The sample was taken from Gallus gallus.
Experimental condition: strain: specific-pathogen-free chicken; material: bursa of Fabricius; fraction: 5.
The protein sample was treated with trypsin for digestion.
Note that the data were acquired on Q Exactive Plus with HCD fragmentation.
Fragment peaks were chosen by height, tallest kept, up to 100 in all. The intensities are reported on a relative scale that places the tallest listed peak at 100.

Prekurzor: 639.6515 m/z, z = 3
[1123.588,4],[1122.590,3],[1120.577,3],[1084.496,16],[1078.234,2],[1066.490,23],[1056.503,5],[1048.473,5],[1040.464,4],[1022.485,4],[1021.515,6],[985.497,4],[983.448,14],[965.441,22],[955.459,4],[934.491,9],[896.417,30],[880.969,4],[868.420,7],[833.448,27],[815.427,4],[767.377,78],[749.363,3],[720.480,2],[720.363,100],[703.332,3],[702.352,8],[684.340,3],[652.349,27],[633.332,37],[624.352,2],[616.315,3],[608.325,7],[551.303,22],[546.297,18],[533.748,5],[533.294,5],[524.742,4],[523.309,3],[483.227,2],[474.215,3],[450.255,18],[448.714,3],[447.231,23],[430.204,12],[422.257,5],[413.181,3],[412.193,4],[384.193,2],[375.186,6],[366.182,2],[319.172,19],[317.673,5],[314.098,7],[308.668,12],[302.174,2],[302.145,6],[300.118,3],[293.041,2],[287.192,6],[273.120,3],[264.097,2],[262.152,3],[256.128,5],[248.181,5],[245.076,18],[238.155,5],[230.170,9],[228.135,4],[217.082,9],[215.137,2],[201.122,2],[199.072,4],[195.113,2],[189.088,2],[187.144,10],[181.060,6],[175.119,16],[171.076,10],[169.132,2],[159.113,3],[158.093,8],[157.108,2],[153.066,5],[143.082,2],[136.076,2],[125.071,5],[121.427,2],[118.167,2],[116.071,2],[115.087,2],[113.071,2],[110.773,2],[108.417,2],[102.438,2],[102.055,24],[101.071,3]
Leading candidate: [TMT6plex]-GYTTDESTLSSVQGSR 99%
Modified residues: a TMT 6/10/11-plex tag on the N-terminus | Precursor error: +0.0 ppm | Matched intensity: 80% | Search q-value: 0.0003 | Stretches of unproven order: none
Interpreted peaks:
  175.119 y1
  262.152 y2
  319.172 y3
  447.231 y4
  546.297 y5
  633.332 y6
  720.363 y7
  833.448 y8
  934.491 y9
  1021.515 y10
  287.192 b1
  450.255 b2
  551.303 b3
  652.349 b4
  767.377 b5
  896.417 b6
  983.448 b7
  1084.496 b8
  157.108 y1-H2O
  158.093 y1-NH3
  302.145 y3-NH3
  430.204 y4-NH3
  702.352 y7-H2O
  703.332 y7-NH3
  533.294 b3-H2O
  749.363 b5-H2O
  965.441 b7-H2O
  1066.490 b8-H2O
  422.257 a2
  523.309 a3
  624.352 a4
  868.420 a6
  955.459 a7
  1056.503 a8
  171.076 int(ST-H2O)
  187.144 int(TL-CO)
  189.088 int(ST)
  199.072 int(TD-H2O)
  201.122 int(LS)
  215.137 int(TL)
  217.082 int(TD)
  228.135 int(VQ)
  245.076 int(DE)
  273.120 int(QGS)
  101.071 Q immonium
  102.055 E immonium
  136.076 Y immonium
  230.170 intact tag